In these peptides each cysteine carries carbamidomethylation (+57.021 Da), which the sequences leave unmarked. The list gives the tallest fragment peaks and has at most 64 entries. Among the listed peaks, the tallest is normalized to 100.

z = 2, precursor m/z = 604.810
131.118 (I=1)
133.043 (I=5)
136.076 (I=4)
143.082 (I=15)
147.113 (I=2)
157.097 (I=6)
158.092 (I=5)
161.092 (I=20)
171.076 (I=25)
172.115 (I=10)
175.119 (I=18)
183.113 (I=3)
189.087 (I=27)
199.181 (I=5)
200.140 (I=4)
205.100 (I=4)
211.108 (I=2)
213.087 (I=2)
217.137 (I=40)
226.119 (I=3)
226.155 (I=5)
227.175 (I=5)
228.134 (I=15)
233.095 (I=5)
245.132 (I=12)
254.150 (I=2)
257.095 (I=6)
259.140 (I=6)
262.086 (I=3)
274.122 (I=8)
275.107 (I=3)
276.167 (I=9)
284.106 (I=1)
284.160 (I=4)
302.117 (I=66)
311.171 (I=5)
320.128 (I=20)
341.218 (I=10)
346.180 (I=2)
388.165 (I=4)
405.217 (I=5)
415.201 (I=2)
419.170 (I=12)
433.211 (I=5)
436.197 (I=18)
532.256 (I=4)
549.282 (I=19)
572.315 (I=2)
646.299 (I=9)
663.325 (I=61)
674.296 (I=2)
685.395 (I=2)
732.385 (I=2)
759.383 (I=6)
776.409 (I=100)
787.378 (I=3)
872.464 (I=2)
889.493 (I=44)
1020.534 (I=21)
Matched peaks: 133.043 = imm(C(cam)), 158.092 = y1-17, 161.092 = a2, 171.076 = b2-18, 175.119 = y1, 189.087 = b2, 199.181 = int IL-28, 200.140 = int LN-28, 205.100 = int TM-28, 217.137 = int MI-28, 227.175 = int IL, 228.134 = int LN, 233.095 = int TM, 245.132 = int MI, 259.140 = y2-17, 262.086 = int CT, 274.122 = int LC, 276.167 = y2, 302.117 = b3-18, 320.128 = b3, 341.218 = int ILN, 346.180 = int TMI, 388.165 = int NLC, 405.217 = a4, 415.201 = b4-18, 419.170 = y3-17, 433.211 = b4, 436.197 = y3, 532.256 = y4-17, 549.282 = y4, 646.299 = y5-17, 663.325 = y5, 759.383 = y6-17, 776.409 = y6, 872.464 = y7-17, 889.493 = y7, 1020.534 = y8
Match: STMILNLCTR [near certain]
PTMs: only the fixed ones | Theoretical neutral mass: 1207.6053 Da | Bonds covered: 8 of 9 | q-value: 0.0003 | Species: Equus caballus | Measured neutral mass: 1207.605 Da | Order taken from the database: S1-T2

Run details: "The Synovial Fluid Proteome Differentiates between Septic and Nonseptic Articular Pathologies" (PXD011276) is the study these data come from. Sampled organism(s): Equus caballus. Conditions of this sample: material: synovial fluid; health: healthy; collection: post mortem, abattoir; extract: ProteoMiner low-abundance protein enrichment, on-bead tryptic digest. The peptides come from proteins digested with trypsin. MS used: Q Exactive.